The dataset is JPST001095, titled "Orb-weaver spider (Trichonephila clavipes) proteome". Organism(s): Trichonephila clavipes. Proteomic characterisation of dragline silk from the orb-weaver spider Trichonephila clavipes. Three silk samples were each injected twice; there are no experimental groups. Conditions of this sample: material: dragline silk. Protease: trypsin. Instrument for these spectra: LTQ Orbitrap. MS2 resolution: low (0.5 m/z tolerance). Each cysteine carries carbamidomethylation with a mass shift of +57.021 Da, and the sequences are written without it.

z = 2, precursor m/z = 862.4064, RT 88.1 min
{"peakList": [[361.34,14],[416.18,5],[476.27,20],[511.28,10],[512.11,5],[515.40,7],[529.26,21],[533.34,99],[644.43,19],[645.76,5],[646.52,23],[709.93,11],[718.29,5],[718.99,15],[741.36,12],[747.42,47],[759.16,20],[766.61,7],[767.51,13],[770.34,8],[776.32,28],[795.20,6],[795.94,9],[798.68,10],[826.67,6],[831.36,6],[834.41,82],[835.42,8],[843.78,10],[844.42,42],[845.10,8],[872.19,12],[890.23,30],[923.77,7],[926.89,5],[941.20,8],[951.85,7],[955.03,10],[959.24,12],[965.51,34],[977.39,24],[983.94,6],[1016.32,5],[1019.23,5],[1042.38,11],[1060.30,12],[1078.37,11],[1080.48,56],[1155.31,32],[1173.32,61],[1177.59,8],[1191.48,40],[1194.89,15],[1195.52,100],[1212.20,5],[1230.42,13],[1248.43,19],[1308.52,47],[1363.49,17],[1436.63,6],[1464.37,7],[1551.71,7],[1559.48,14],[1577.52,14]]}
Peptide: TADQLDDMSTIGDTIK, toss-up; TADQLDDMSTIGDTLK, toss-up
Leucine and isoleucine cannot be told apart here.
Assigned peaks under the best match:
* 361.34 = y3
* 476.27 = y4
* 533.34 = y5
* 747.42 = y7
* 834.41 = y8
* 965.51 = y9
* 1080.48 = y10
* 1195.52 = y11
* 1308.52 = y12
* 718.99 = y13++
* 1551.71 = y14
* 776.32 = y14++
* 416.18 = b4
* 529.26 = b5
* 644.43 = b6
* 759.16 = b7
* 890.23 = b8
* 977.39 = b9
* 1078.37 = b10
* 1191.48 = b11
* 1248.43 = b12
* 1363.49 = b13
* 515.40 = y5-H2O
* 1177.59 = y11-H2O
* 645.76 = y12-H2O++
* 709.93 = y13-H2O++
* 767.51 = y14-H2O++
* 511.28 = b5-H2O
* 741.36 = b7-H2O
* 1060.30 = b10-H2O
* 1230.42 = b12-H2O
* 835.42 = y8 M+1